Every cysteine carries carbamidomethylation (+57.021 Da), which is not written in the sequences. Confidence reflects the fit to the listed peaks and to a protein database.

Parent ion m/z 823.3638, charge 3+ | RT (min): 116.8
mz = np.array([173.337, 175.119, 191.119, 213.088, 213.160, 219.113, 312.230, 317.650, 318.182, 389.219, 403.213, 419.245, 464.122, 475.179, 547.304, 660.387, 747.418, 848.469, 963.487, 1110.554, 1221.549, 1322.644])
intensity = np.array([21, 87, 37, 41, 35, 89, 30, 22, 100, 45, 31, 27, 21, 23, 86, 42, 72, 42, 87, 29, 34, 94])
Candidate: AFVAYMMGCDPDFDTSLQIMR
Est. probability: 99%
Mods: only the fixed ones | Molecular formula: C107H162N26O33S4 | Theoretical neutral mass: 2467.0680 Da | Bond coverage: 12 of 20 | Source protein: Tryptophan synthase alpha chain (trpA, A1AYV3) | Neutral mass: 2467.070 Da | Order not shown by the fragments: A1-F2, Y5-D10, P11-D12, I19-M20
Ions assigned: 175.119 (y1) | 191.119 (a2) | 213.088 (internal DP) | 219.113 (b2) | 318.182 (b3) | 389.219 (b4) | 419.245 (y3) | 475.179 (internal DPDF) | 547.304 (y4) | 660.387 (y5) | 747.418 (y6) | 848.469 (y7) | 963.487 (y8) | 1110.554 (y9) | 1322.644 (y11)

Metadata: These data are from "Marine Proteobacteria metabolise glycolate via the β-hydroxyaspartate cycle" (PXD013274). This sample is of Paracoccus denitrificans PD1222 origin. Sample conditions: strain: PD1222; material: cells; time: mid-exponential phase; extract: SDS lysate, tryptic peptides (SP3). Digestion protease: trypsin. Instrument | Q Exactive.